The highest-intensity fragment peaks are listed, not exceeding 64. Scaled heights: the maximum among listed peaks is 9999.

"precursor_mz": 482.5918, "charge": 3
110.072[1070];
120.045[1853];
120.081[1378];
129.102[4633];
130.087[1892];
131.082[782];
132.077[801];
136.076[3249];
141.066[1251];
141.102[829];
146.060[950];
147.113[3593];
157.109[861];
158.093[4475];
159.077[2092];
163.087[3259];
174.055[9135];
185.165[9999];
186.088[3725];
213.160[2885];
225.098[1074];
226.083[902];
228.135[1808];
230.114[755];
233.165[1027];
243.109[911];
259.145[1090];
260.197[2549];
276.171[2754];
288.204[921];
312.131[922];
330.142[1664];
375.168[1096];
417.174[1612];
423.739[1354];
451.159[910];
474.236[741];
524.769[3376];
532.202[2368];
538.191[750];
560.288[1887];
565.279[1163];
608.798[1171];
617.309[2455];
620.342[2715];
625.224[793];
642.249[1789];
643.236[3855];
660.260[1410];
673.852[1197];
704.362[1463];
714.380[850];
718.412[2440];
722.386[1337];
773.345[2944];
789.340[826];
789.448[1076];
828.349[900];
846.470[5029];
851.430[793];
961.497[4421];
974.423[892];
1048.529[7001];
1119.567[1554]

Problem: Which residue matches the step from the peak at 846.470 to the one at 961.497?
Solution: The spacing comes out at 115.027. That corresponds to asparagine (N) with deamidation, residue mass 115.027.

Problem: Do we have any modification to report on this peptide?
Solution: Affirmative: deamidation on N6.

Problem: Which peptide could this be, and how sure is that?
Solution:
1. VLNASN[+0.9840]GASNKELK, probability 99%

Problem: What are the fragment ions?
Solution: 185.165: a2, 1048.529: y10, 846.470: y8, 129.102: y1-H2O, 961.497: y9, 147.113: y1, 524.769: y10++, 213.160: b2, 260.197: y2, 617.309: y12++, 718.412: y6, 130.087: y1-NH3, 560.288: y11++, 330.142: GASN internal, 1119.567: y11, 423.739: y8++, 673.852: y13++, 608.798: y12-NH3++, 789.448: y7

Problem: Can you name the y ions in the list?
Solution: y1, y2, y6, y7, y8, y9, y10, y11, y12 and y13.

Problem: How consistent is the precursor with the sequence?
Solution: Calc. m/z 482.5913, error +1.0 ppm.

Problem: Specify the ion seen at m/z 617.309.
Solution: The signal at m/z 617.309 is annotated y12++: the last 12 residues (NASNGASNKELK), charge 2+.

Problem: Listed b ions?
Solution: b2.